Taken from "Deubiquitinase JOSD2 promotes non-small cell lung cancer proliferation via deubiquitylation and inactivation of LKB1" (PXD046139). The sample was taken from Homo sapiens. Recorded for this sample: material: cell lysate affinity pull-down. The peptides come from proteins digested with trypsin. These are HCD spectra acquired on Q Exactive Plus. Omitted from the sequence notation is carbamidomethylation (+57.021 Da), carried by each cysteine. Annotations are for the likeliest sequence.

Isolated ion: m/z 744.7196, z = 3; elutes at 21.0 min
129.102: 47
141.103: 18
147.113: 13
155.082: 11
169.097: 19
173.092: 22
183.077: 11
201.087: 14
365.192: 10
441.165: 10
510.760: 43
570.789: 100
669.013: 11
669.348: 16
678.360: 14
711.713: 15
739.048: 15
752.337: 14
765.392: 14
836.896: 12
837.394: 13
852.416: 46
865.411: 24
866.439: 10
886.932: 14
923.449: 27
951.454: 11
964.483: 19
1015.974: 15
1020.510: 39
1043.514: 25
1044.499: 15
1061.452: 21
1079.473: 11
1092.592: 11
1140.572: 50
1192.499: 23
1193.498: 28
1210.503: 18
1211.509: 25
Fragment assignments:
ion	m/z
y1 +K	147.113
y10	1043.514
y11 +P	1140.572
y11++	570.789
y19+++	669.013
b3 +INH	365.192
b7	752.337
b8 +I	865.411
b9 +V	964.483
b10 +K	1092.592
y1-H2O	129.102
y7-NH3	669.348
precursor-NH3+++	739.048
Assignment: INHSN[Deamidated]NAIVKPPEMTPQAAAK - 40%; INHSNN[Deamidated]AIVKPPEMTPQAAAK - 40%
Localization is not certain.
Protein: Splicing regulatory glutamine/lysine-rich protein 1 (SREK1, Q8WXA9)
Protein positions: 137-157
Observed mass: 2231.137 Da